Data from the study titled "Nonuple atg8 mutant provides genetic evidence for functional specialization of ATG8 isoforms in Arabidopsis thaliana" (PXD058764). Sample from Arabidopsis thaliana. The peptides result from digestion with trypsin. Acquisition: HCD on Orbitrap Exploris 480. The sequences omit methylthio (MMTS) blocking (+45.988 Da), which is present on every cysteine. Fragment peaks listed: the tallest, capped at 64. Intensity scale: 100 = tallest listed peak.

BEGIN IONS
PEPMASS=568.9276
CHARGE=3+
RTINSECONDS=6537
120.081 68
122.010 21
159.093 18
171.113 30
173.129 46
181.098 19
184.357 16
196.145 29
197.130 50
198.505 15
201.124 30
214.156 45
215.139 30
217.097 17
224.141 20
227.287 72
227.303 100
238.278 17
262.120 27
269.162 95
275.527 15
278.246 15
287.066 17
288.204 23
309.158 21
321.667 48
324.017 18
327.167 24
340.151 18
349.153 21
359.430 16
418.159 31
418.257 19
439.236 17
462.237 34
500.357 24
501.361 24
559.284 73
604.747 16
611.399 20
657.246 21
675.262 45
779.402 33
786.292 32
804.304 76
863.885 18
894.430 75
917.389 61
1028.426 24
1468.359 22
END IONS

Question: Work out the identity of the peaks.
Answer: 269.162 y2, 804.304 y6, 559.284 b5, 120.081 F immonium, 917.389 y7, 173.129 a2, 675.262 y5, 462.237 b4, 786.292 y6-H2O, 418.159 y3, 201.124 b2, 1028.426 y8-NH3, 327.167 PTQ internal, 309.158 PTQ-H2O internal, 349.153 SFN internal, 657.246 y5-H2O

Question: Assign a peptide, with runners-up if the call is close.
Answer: LSFNPTQLEEQCHI
Probability: 0.99
Could also be: none in contention

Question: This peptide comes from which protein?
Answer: Beta-lactoglobulin (LGB, P02754, Bos taurus), residues 165 to 178.